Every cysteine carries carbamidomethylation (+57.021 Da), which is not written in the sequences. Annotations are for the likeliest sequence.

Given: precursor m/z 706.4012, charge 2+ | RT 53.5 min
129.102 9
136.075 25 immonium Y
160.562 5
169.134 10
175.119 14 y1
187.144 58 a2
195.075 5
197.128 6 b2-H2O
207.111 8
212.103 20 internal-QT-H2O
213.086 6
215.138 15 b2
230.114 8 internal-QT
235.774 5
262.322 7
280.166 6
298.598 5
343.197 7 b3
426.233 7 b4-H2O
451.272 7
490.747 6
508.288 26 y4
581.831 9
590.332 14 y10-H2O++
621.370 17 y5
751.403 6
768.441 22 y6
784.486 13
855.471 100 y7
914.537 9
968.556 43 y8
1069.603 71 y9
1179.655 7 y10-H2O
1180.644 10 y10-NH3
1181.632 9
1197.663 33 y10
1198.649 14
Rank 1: TLQTISFLGYLR (firm)
Modified residues: none | Molecular formula: C66H106N16O18 | Precursor mass error: +0.5 ppm | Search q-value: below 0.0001 | Order taken from the database: T1-L2, G9-L11

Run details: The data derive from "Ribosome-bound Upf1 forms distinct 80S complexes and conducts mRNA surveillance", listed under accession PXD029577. The sample originates from Saccharomyces cerevisiae. Experimental condition: method: Orbitrap Fusion Lumos, C-terminal FLAG tag dataset. enzyme=trypsin.